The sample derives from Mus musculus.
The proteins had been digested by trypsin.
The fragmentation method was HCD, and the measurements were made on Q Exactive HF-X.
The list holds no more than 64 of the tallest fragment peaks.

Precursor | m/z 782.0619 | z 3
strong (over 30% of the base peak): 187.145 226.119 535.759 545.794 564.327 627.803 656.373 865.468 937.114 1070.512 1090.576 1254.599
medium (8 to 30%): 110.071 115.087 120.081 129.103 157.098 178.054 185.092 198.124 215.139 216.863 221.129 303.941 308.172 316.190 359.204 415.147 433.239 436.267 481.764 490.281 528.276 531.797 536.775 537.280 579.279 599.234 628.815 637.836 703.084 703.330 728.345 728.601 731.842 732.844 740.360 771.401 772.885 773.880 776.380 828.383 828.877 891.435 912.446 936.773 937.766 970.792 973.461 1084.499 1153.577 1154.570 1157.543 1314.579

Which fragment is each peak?
ion	m/z
y3 +SPR	359.204
y6 +PSL	656.373
y7 +D	771.401
y9 +SD	973.461
y10 +P	1070.512
y10 2+	535.759
y11 +S	1157.543
y11 2+	579.279
y12 +P	1254.599
y12 2+	627.803
y14 2+ +PQ	740.360
b3 +GLH	308.172
b4 +K	436.267
b5 +Q	564.327
b8 +PGF	865.468
b8 2+	433.239
b9 2+ +P	481.764
b10 +Q	1090.576
b10 2+	545.794
b12 2+ +PS	637.836
y14-NH3 2+	731.842
b10-NH3 2+	537.280
parent-NH3 3+	776.380
PS-CO internal	157.098
PS internal	185.092
QP-CO internal	198.124
QP internal	226.119
PSDD internal	415.147
PSPSDD internal	599.234
Imm-H	110.071
Imm-F	120.081

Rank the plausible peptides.
#1 GLHKQPGFPQPSPSDDPSLSPR, probability 99%

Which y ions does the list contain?
y3, y6, y7, y9, y10, y11, y12 and y14.

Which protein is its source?
Protein phosphatase 1 regulatory subunit 14A (Ppp1r14a, Q91VC7), residues 117 to 138.